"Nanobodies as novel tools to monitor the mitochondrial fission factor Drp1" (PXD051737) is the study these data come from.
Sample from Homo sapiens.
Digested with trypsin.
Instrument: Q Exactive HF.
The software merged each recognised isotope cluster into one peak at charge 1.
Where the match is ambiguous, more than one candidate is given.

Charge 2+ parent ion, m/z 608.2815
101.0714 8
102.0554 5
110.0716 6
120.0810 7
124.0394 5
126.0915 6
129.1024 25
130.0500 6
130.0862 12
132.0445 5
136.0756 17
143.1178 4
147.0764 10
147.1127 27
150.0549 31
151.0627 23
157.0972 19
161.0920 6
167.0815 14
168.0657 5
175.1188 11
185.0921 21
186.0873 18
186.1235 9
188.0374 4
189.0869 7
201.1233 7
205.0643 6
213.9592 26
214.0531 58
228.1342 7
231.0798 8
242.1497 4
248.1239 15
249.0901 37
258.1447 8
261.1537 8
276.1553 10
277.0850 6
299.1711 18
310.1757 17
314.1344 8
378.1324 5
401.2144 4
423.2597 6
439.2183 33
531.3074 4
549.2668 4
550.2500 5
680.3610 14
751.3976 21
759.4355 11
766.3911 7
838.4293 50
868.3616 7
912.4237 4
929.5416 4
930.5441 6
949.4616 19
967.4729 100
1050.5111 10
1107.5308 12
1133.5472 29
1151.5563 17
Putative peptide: TM(ox)ESALQYEK (prob. 99%)
Modifications: oxidation on M2 | Monoisotopic mass: 1214.5489 Da | Mass error: -0.4 ppm | Share of listed intensity explained: 49% | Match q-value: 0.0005 | Observed mass: 1214.548 Da | Order not fixed by the main ion series: T1-M2, L6-Q7
What each peak is: imm Q (101.0714) | imm E (102.0554) | y1-H2O (129.1024) | y1-NH3 (130.0862) | imm Y (136.0756) | y1 (147.1127) | b2-CH4SO (185.0921) | b2-H2O (231.0798) | LQ internal (242.1497) | b2 (249.0901) | y2-H2O (258.1447) | y2 (276.1553) | M(ox)E internal (277.0850) | b3-CH4SO (314.1344) | b3 (378.1324) | y3 (439.2183) | y4-H2O (549.2668) | y4-NH3 (550.2500) | y5 (680.3610) | y6 (751.3976) | y7 (838.4293) | y8-H2O (949.4616) | y8 (967.4729) | y9-CH4SO (1050.5111)